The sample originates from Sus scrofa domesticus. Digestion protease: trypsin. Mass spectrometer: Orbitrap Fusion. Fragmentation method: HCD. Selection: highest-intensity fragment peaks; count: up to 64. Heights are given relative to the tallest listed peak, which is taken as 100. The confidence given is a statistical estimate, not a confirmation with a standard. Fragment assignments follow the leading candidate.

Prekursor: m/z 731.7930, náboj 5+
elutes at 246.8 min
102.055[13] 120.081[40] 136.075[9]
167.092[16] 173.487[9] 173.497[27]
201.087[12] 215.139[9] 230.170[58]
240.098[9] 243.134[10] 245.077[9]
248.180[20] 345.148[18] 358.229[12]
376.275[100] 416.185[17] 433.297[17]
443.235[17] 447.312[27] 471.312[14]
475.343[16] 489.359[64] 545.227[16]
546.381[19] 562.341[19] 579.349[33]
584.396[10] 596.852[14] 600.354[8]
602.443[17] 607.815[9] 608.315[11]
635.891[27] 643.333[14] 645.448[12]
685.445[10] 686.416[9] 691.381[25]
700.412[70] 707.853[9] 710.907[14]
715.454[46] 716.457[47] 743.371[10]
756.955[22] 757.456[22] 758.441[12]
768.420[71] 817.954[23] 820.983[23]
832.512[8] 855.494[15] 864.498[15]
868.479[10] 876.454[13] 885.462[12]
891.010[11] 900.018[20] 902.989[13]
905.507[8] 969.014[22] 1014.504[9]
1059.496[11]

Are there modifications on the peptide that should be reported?
Reportable modification: yes; a TMT 6/10/11-plex tag on the N-terminus, a TMT 6/10/11-plex tag on K6, carbamidomethylation on H22 and a TMT 6/10/11-plex tag on K26.

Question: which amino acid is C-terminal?
K = lysine.

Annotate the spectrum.
m/z 376.275: y_1
m/z 433.297: y_2
m/z 562.341: y_3
m/z 691.381: y_4
m/z 885.462: y_5
m/z 443.235: y_5(2+)
m/z 1014.504: y_6
m/z 607.815: y_8(2+)
m/z 643.333: y_9(2+)
m/z 707.853: y_10(2+)
m/z 743.371: y_11(2+)
m/z 358.229: b_1
m/z 471.312: b_2
m/z 600.354: b_3
m/z 579.349: b_6(2+)
m/z 635.891: b_7(2+)
m/z 700.412: b_8(2+)
m/z 756.955: b_9(2+)
m/z 820.983: b_10(2+)
m/z 864.498: b_11(2+)
m/z 900.018: b_12(2+)
m/z 855.494: b_11-H2O(2+)
m/z 891.010: b_12-H2O(2+)
m/z 102.055: imm E
m/z 230.170: tag ion
m/z 608.315: y_8(2+)+i
m/z 757.456: b_9(2+)+i

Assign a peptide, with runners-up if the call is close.
[+229.1629]-QLEAEK[+229.1629]LELQSALEEAEASLEH[+57.0215]EEGK[+229.1629], probable, 90%

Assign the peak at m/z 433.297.
m/z 433.297: y_2, the last 2 residues (GK), charge 1+.

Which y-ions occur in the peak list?
y1, y2, y3, y4, y5, y6, y8, y9, y10 and y11.